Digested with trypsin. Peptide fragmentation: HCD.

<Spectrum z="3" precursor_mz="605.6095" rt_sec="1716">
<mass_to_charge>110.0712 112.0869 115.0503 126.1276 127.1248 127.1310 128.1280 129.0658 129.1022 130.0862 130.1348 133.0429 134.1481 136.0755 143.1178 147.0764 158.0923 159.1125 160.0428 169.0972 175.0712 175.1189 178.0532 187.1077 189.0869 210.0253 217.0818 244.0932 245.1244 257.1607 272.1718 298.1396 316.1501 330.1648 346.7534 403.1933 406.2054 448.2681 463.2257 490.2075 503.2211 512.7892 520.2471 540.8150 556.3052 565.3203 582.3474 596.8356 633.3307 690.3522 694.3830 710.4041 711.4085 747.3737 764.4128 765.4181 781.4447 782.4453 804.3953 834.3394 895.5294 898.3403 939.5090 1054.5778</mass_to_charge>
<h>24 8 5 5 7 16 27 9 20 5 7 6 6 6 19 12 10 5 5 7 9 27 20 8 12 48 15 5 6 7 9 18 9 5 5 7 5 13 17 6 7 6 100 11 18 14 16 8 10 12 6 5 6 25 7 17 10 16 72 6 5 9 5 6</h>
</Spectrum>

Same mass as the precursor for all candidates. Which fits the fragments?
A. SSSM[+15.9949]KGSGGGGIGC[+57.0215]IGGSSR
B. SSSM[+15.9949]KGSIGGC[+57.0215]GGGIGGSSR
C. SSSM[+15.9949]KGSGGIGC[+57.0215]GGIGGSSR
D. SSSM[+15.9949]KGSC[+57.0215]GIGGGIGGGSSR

Option D, SSSM[+15.9949]KGSC[+57.0215]GIGGGIGGGSSR. How many b and y ions match? 4 for A, 7 for B, 6 for C and 10 for D.

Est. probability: 0.99
Annotated peaks: 112.09 -> imm R-NH3; 133.04 -> imm C(cam); 147.08 -> a2; 158.09 -> y1-NH3; 175.07 -> b2; 175.12 -> y1; 244.09 -> b3-H2O; 245.12 -> y2-NH3; 406.21 -> y4; 463.23 -> y5; 503.22 -> y6-NH3; 520.25 -> y6; 633.33 -> y7; 690.35 -> y8; 747.37 -> y9; 804.40 -> y10; 834.34 -> b9-CH4SO; 898.34 -> b9